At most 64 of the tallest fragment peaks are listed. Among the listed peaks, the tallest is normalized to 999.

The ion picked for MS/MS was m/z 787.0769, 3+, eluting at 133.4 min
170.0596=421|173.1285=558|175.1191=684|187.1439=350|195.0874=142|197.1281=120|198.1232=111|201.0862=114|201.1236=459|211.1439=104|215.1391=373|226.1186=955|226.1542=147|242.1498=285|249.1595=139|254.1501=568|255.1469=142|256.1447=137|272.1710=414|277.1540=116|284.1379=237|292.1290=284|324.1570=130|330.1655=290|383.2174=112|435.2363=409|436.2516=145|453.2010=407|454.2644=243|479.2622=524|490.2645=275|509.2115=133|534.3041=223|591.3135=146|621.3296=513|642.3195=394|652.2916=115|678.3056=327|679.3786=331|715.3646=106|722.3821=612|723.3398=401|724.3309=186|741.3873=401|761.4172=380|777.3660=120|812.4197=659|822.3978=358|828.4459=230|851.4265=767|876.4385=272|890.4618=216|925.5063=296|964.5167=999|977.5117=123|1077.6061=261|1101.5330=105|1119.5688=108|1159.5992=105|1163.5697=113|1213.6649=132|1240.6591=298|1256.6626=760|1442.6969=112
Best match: SLLQSDALYQYILETSVYPR
Match confidence: 99%
PTMs: none; Mass error: -0.8 ppm; Intensity explained: 34%; Bonds covered: 13 of 19; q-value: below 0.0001; Precursor neutral mass: 2358.209 Da
Identified fragments: 964.5167 -> y8 | 851.4265 -> y7 | 175.1191 -> y1 | 722.3821 -> y6 | 173.1285 -> a2 | 621.3296 -> y5 | 201.1236 -> b2 | 272.1710 -> y2 | 435.2363 -> y3 | 1240.6591 -> y10 | 1077.6061 -> y9 | 828.4459 -> b8 | 534.3041 -> y4 | 255.1469 -> y2-NH3 | 1119.5688 -> b10 | 715.3646 -> b7

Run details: Organism: Glycine max. Sample details: material: leaf; setting: growth chamber, vermiculite; time: 28 days after planting. The peptides come from proteins digested with trypsin. These spectra were measured on Q Exactive HF.